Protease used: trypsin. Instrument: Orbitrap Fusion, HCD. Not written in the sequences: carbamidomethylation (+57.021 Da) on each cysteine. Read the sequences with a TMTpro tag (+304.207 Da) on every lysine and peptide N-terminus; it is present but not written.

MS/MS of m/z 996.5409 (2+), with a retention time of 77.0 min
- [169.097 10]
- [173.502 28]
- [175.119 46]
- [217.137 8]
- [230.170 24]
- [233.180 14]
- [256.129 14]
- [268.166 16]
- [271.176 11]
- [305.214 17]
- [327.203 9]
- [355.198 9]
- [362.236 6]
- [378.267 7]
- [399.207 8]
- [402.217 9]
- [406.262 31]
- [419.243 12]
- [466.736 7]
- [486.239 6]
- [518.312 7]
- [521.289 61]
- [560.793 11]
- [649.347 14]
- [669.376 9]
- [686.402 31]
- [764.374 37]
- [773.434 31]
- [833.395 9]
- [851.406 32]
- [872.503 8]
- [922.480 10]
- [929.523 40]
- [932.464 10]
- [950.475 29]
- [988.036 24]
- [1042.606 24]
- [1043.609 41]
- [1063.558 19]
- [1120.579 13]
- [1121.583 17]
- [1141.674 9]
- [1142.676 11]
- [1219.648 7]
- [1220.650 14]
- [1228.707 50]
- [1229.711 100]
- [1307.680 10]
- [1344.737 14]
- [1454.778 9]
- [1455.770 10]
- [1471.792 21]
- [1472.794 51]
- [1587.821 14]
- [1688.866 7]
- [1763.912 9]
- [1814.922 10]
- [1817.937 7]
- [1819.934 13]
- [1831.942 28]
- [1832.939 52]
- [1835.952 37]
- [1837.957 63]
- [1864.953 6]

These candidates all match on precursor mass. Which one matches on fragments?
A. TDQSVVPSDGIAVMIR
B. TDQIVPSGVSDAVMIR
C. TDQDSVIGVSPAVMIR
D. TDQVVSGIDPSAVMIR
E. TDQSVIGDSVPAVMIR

(C)
Matching b and y ions: 8 for A, 8 for B, 20 for C, 10 for D and 11 for E.

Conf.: very strong
Identified fragments: 175.119 y1 +R; 419.243 y3 +MI; 518.312 y4 +V; 686.402 y6 +PA; 773.434 y7 +S; 872.503 y8 +V; 929.523 y9 +G; 1042.606 y10 +I; 1141.674 y11 +V; 1228.707 y12 +S; 1471.792 y14 +QD; 406.262 b1 +T; 521.289 b2 +D; 649.347 b3 +Q; 764.374 b4 +D; 851.406 b5 +S; 950.475 b6 +V; 1063.558 b7 +I; 1120.579 b8 +G; 1219.648 b9 +V; 271.176 y2-NH3; 402.217 y3-NH3; 669.376 y6-NH3; 1454.778 y14-NH3; 833.395 b5-H2O; 932.464 b6-H2O; 378.267 a1; 922.480 a6; 988.036 prec-NH3 2+; 169.097 int. PA; 256.129 int. SPA; 268.166 int. PAV; 355.198 int. VSPA; 399.207 int. PAVM; 305.214 tag ion; 1121.583 b8 13C; 1142.676 y11 13C; 1455.770 y14-NH3 13C